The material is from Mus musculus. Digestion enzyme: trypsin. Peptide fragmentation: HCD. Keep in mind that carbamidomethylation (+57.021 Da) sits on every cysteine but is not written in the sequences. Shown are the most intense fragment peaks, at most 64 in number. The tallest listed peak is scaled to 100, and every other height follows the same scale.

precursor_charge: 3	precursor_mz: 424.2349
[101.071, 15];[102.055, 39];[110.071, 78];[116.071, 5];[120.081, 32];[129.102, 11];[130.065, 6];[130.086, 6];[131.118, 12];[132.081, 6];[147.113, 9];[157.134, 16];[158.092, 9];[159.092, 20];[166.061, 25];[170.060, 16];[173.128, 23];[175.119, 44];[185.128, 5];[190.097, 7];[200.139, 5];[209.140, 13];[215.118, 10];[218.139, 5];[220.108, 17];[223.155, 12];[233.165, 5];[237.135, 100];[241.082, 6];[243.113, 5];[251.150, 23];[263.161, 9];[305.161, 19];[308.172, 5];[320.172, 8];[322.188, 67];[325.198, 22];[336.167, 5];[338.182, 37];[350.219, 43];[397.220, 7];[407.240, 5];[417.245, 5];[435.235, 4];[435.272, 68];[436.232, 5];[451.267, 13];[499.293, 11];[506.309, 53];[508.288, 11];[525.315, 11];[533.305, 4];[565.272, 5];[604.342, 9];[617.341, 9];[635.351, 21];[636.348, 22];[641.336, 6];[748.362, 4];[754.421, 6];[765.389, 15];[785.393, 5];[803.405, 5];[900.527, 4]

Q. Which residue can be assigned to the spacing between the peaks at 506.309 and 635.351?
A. The observed gap, 129.042, agrees with the residue mass of glutamate (E), 129.043.

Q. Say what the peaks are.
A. 175.119 -> y1 | 322.188 -> y2 | 435.272 -> y3 | 218.139 -> y3++ | 506.309 -> y4 | 635.351 -> y5 | 338.182 -> b3 | 451.267 -> b4 | 508.288 -> b5 | 636.348 -> b6 | 765.389 -> b7 | 158.092 -> y1-NH3 | 305.161 -> y2-NH3 | 617.341 -> y5-H2O | 803.405 -> y7-NH3 | 320.172 -> b3-H2O | 748.362 -> b7-NH3 | 173.128 -> a2 | 157.134 -> AI-CO internal | 185.128 -> AI internal | 209.140 -> VH-CO internal | 223.155 -> HL-CO internal | 237.135 -> VH internal | 251.150 -> HL internal | 308.172 -> HLG internal | 350.219 -> VHL internal | 407.240 -> VHLG internal | 436.232 -> HLGQ internal | 101.071 -> imm. Q | 102.055 -> imm. E | 110.071 -> imm. H | 120.081 -> imm. F

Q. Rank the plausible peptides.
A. TVHLGQEAIFR, probability 99%

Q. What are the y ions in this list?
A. y1, y2, y3, y4 and y5.

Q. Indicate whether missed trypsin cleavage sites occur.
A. No missed cleavages.

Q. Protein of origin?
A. Alpha-1B-glycoprotein (A1bg, Q19LI2), residues 430 to 440.

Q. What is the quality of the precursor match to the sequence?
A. Calculated m/z: 424.2349; error: -0.1 ppm.